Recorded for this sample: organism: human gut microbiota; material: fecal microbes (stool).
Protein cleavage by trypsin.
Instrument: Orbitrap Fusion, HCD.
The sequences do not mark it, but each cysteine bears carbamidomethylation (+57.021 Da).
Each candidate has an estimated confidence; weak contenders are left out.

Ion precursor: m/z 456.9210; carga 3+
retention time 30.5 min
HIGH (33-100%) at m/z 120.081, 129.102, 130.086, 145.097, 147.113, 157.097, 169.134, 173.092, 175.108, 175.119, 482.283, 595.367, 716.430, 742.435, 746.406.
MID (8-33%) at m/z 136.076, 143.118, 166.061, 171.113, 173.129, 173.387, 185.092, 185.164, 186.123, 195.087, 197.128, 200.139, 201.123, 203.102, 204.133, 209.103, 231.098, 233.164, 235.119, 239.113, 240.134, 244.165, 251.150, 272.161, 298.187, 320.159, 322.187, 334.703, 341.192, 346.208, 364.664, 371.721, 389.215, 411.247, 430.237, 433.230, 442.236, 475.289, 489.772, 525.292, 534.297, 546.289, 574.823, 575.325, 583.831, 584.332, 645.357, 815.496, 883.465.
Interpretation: TTVALHIAAESQK
Reliability: very likely
Theoretical neutral mass: 1367.7409 Da; Mass error: +0.2 ppm; Share of listed intensity explained: 35%; Observed mass: 1367.741 Da; Residues whose order the peaks leave open: A4-L5, I7-Q12
Assignments: 129.102 -> y1-H2O, 130.086 -> y1-NH3, 147.113 -> y1, 173.092 -> y3-NH3++, 175.108 -> a2, 185.092 -> b2-H2O, 203.102 -> b2, 272.161 -> internal TVA, 322.187 -> internal ALH, 433.230 -> y8-H2O++, 442.236 -> y8++, 489.772 -> y9-H2O++, 525.292 -> y10-H2O++, 534.297 -> y10++, 574.823 -> y11-H2O++, 575.325 -> y11-H2O++ M+1, 583.831 -> y11++, 746.406 -> y7, 883.465 -> y8